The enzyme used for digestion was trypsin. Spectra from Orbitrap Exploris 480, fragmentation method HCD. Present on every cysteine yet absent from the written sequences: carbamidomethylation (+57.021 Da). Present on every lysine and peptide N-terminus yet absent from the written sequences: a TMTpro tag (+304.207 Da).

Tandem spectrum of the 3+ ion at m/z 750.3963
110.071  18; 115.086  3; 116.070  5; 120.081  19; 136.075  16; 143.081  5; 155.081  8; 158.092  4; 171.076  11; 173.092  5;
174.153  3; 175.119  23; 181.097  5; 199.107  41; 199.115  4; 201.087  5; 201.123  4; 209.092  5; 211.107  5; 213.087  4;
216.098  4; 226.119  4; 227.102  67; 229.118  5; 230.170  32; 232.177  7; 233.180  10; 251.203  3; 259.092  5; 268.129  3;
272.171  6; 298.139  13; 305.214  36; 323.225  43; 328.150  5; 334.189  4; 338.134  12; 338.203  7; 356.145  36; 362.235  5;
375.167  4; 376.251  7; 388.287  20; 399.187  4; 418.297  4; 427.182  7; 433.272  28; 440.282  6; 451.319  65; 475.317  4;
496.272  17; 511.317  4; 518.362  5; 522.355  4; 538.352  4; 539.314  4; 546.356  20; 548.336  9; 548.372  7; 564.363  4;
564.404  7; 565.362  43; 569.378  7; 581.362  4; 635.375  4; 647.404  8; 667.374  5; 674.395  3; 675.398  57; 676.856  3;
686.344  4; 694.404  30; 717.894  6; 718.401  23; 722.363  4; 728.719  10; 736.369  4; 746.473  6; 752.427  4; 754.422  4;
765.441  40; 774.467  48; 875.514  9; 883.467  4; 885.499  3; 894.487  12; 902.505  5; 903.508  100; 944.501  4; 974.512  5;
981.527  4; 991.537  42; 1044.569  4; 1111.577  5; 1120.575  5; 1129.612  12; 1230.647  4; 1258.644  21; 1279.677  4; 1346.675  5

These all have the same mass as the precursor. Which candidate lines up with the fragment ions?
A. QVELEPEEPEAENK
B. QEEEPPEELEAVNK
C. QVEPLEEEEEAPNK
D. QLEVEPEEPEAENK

D fits best.

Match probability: 0.99
Peaks accounted for: 173.092 (int EA-CO); 199.107 (int EP-CO); 201.087 (int EA); 201.123 (int EV-CO); 209.092 (int EP-H2O); 211.107 (int EV-H2O); 227.102 (int EP); 229.118 (int EV); 259.092 (int EE); 298.139 (int PEA); 305.214 (cleaved tag); 338.134 (int EPE-H2O); 356.145 (int EPE); 427.182 (int EPEA); 433.272 (b1); 451.319 (y1); 496.272 (y6²⁺); 518.362 (a2); 546.356 (b2); 548.336 (y2-NH3); 565.362 (y2); 647.404 (a3); 675.398 (b3); 694.404 (y3); 746.473 (a4); 765.441 (y4); 774.467 (b4); 875.514 (a5); 885.499 (b5-H2O); 894.487 (y5); 903.508 (b5); 974.512 (y6-NH3); 991.537 (y6); 1120.575 (y7); 1129.612 (b7); 1230.647 (a8); 1258.644 (b8); 1346.675 (y9)